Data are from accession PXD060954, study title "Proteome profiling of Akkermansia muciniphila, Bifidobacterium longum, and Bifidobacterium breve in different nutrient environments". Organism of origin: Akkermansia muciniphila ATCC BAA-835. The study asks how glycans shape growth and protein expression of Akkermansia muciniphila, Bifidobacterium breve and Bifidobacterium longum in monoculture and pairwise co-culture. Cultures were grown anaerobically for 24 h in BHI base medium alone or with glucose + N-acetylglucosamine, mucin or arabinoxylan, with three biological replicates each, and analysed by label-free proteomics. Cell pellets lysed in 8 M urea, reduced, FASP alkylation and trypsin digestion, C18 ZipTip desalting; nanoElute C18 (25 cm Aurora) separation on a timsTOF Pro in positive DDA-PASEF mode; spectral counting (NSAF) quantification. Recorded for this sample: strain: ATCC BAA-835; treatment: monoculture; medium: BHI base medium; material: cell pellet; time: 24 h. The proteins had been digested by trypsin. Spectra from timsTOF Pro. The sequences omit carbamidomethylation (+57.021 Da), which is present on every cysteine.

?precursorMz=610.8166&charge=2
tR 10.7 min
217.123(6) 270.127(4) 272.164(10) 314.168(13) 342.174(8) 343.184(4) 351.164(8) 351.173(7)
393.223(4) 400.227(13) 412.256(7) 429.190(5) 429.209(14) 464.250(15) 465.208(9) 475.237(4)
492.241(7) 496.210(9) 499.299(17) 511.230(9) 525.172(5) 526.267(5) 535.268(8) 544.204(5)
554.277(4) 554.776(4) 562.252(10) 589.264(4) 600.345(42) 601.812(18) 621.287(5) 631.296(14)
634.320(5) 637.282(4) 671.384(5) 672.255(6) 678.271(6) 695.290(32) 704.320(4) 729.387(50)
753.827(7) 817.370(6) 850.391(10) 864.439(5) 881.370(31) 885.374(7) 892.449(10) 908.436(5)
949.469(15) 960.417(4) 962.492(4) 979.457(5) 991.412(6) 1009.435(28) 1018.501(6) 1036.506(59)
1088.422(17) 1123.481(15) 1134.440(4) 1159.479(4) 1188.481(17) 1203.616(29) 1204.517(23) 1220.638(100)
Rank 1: LASGYETVQPR
P(correct): 99%
PTMs: none; Chemical formula: C53H85N15O18; Calculated monoisotopic mass: 1219.6197 Da; Precursor mass error: -0.9 ppm; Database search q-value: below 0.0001; Protein: YfhO family protein (Amuc_0490, B2UNV8); Residues: 565-575; Organism: Akkermansia muciniphila; Stretches of unproven order: P10-R11
Peak labels:
217.123(6)(?) 270.127(4)(?) 272.164(10)(b3) 314.168(13)(?) 342.174(8)(?) 343.184(4)(?) 351.164(8)(?) 351.173(7)(?)
393.223(4)(?) 400.227(13)(y3) 412.256(7)(?) 429.190(5)(?) 429.209(14)(?) 464.250(15)(a5) 465.208(9)(?) 475.237(4)(y8^2+)
492.241(7)(b5) 496.210(9)(?) 499.299(17)(y4) 511.230(9)(?) 525.172(5)(?) 526.267(5)(?) 535.268(8)(?) 544.204(5)(?)
554.277(4)(y10^2+) 554.776(4)(y10^2+ 13C) 562.252(10)(?) 589.264(4)(?) 600.345(42)(y5) 601.812(18)(parent-H2O^2+) 621.287(5)(b6) 631.296(14)(?)
634.320(5)(?) 637.282(4)(?) 671.384(5)(?) 672.255(6)(?) 678.271(6)(?) 695.290(32)(?) 704.320(4)(b7-H2O) 729.387(50)(y6)
753.827(7)(?) 817.370(6)(?) 850.391(10)(?) 864.439(5)(?) 881.370(31)(?) 885.374(7)(?) 892.449(10)(y7) 908.436(5)(?)
949.469(15)(b9) 960.417(4)(?) 962.492(4)(?) 979.457(5)(?) 991.412(6)(?) 1009.435(28)(?) 1018.501(6)(y9-H2O) 1036.506(59)(y9)
1088.422(17)(?) 1123.481(15)(?) 1134.440(4)(?) 1159.479(4)(?) 1188.481(17)(?) 1203.616(29)(?) 1204.517(23)(?) 1220.638(100)(?)
Apparently also in the isolation window: VNQWCNVM(+15.99)R (2+), giving 342.174 = b3 | 535.268 = y4 | 695.290 = y5 | 881.370 = y6 | 1009.435 = y7 | 1123.481 = y8